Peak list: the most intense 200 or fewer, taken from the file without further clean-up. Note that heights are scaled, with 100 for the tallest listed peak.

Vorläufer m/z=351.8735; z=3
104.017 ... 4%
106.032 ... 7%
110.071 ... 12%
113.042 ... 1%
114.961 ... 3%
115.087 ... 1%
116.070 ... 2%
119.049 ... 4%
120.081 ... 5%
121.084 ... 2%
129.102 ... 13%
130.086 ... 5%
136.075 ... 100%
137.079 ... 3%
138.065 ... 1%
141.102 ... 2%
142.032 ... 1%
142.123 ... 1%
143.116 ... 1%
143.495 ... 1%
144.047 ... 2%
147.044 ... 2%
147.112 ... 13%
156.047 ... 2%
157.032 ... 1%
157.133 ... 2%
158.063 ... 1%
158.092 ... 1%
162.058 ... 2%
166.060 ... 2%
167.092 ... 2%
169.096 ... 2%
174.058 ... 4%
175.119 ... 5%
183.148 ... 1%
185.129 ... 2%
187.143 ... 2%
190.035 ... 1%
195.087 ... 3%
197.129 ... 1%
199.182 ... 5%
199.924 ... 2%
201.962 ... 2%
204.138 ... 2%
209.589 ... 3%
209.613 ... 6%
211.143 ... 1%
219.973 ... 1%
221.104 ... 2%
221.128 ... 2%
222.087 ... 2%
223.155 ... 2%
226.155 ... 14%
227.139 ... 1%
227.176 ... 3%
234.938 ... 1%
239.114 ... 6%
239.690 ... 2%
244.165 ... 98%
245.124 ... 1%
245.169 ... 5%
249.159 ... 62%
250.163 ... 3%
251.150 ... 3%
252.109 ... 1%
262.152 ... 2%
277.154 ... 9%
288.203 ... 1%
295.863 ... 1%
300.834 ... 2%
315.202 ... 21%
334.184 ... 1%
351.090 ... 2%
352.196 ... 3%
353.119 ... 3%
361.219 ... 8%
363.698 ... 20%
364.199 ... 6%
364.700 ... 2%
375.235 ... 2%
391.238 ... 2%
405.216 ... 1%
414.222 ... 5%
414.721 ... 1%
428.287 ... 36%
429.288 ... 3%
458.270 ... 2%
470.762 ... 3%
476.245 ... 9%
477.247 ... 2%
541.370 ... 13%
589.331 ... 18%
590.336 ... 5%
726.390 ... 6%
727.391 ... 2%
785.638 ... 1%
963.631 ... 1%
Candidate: ILTHLDVSR (confidence 99%)
Error: +0.8 ppm
Bond coverage: 8 of 8
Residues the ladder does not order: none
Labelled peaks:
175.119,y1
262.152,y2
361.219,y3
476.245,y4
589.331,y5
726.390,y6
363.698,y6²⁺
414.222,y7²⁺
470.762,y8²⁺
227.176,b2
158.092,y1-NH3
245.124,y2-NH3
405.216,y7-H2O²⁺
199.182,a2
110.071,imm H
364.199,y6²⁺ isotope
364.700,y6²⁺ 2nd isotope
414.721,y7²⁺ isotope
477.247,y4 isotope
590.336,y5 isotope
727.391,y6 isotope

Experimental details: Proteins were digested with trypsin. The mass spectrometer used for acquisition was Q Exactive HF.